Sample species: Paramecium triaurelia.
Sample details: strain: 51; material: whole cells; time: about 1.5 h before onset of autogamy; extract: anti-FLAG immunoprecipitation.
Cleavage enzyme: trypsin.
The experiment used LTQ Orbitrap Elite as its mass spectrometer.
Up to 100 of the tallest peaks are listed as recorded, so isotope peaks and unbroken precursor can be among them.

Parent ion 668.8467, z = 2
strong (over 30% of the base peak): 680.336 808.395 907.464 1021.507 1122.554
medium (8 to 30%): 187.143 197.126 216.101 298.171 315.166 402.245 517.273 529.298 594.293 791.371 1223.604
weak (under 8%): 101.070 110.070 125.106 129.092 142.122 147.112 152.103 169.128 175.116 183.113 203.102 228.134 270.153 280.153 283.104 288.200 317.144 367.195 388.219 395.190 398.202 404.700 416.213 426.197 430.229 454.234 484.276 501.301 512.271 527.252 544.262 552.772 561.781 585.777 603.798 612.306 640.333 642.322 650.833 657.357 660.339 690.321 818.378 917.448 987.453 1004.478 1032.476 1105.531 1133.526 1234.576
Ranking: {"LTTNVQYDNIR": "99%"}
Modified residues: none; Formula: C57H93N17O20; Calculated monoisotopic mass: 1335.6783 Da; Error: +0.4 ppm; Intensity explained: 77%; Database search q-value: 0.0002; Neutral mass: 1335.679 Da; Order not fixed by the main ion series: I10-R11
Assignments: 808.395 (y6); 680.336 (y5); 1122.554 (y9); 907.464 (y7); 1021.507 (y8); 187.143 (a2); 517.273 (y4); 402.245 (y3); 791.371 (y6-NH3); 1223.604 (y10); 197.126 (b2-H2O); 529.298 (b5); 315.166 (int TNV); 430.229 (b4); 1105.531 (y9-NH3); 552.772 (y9-H2O^2); 416.213 (int TTNV); 660.339 (precursor-NH3^2); 317.144 (int TTN); 1004.478 (y8-NH3); 512.271 (b5-NH3); 501.301 (a5); 561.781 (y9^2); 454.234 (y7^2); 288.200 (y2); 203.102 (int TT); 228.134 (int VQ); 640.333 (b6-NH3); 612.306 (y10^2); 404.700 (y6^2); 657.357 (b6); 101.070 (imm Q)